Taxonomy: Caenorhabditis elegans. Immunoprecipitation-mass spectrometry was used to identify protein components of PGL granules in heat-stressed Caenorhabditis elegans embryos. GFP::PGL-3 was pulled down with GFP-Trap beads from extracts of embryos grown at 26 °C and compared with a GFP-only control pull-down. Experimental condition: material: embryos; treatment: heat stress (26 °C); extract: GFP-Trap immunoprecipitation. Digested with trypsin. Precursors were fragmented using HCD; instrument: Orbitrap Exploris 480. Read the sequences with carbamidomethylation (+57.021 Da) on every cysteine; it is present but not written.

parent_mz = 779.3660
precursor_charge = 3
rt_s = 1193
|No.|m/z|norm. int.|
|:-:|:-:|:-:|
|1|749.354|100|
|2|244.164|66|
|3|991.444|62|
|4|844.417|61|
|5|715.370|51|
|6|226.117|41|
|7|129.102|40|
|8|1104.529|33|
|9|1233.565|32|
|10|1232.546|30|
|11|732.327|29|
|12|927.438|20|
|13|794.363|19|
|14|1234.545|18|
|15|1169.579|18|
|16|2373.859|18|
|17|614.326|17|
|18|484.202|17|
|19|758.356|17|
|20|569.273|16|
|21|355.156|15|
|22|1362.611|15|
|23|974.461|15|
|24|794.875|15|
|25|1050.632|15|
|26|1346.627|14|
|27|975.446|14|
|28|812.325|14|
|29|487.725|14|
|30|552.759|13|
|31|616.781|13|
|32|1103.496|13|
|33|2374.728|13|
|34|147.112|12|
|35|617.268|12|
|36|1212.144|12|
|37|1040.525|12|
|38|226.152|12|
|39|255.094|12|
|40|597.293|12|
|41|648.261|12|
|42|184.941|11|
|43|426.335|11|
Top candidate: YKGTNANPQEELM(+15.99)ETNQQPK
Confidence: 99%
Calculated monoisotopic mass: 2335.0750 Da
Error: +0.5 ppm
Bond coverage: 10 of 19
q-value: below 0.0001
Protein: Serine/threonine-protein kinase akt-1 (akt-1, Q17941)
Residues: 120-139
Taxon: Caenorhabditis elegans
Observed mass: 2335.076 Da
Peak annotations:
147.112	y1
244.164	y2
614.326	y5
715.370	y6
844.417	y7
991.444	y8
1104.529	y9
1233.565	y10
1362.611	y11
794.363	y13²⁺
749.354	b7
974.461	b9
1103.496	b10
1232.546	b11
616.781	b11²⁺
129.102	y1-H2O
226.152	y2-H2O
597.293	y5-NH3
1040.525	y9-CH4SO
1169.579	y10-CH4SO
732.327	b7-NH3
226.117	PQ internal
355.156	PQE internal
484.202	PQEE internal